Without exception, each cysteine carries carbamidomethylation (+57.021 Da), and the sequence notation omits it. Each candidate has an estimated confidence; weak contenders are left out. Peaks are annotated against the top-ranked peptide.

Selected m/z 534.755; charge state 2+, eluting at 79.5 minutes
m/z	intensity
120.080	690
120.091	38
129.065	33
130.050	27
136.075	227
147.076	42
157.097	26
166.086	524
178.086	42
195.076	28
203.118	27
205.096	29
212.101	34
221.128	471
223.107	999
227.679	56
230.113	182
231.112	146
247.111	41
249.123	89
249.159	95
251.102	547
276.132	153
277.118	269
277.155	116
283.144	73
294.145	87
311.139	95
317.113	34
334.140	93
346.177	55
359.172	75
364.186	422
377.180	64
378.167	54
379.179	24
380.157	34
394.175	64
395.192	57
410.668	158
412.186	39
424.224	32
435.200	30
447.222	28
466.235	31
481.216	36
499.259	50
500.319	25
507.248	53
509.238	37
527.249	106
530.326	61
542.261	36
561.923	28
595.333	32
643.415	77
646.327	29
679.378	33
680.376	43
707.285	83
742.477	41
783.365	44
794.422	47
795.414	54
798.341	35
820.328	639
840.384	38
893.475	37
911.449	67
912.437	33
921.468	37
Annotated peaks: y(1)+ (166.086) | y(2)+ (294.145) | y(3)+ (395.192) | y(4)+ (542.261) | b(2)+ (251.102) | b(3)+ (364.186) | b(4)+ (527.249) | y(2)-H2O+ (276.132) | y(2)-NH3+ (277.118) | y(3)-H2O+ (377.180) | y(3)-NH3+ (378.167) | b(3)-H2O+ (346.177) | b(4)-H2O+ (509.238) | a(2)+ (223.107) | int. TQ-H2O (212.101) | int. FT-CO (221.128) | int. TQ (230.113) | int. FT-H2O (231.112) | int. FT (249.123) | int. YL-CO (249.159) | int. YL (277.155) | int. YF-CO (283.144) | int. YF (311.139) | int. YFT-H2O (394.175) | int. YFT (412.186) | int. LYF (424.224) | F immonium (120.080) | Y immonium (136.075)
Interpretation: SYLYFTQF, probability 99%
Modified residues: none
Formula: C54H69N9O14
Monoisotopic mass: 1067.4964 Da
Explained intensity: 70%
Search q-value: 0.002
Taxon: Homo sapiens
Precursor neutral mass: 1067.495 Da
Termini: one end was not made by the enzyme

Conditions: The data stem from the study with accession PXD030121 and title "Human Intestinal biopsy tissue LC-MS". The specimen is from Homo sapiens. Proteomic analysis of colon biopsy tissue from ulcerative colitis patients, comparing responders and non-responders to infliximab, and severe versus mild disease without infliximab history. The aim is to identify candidate drug targets and predictors of non-response to infliximab. The sample: material: colon biopsy tissue; clinical group: severe ulcerative colitis; treatment: none (no infliximab history). Digestion protease: trypsin. How were the spectra acquired? On Orbitrap Exploris 480, using HCD.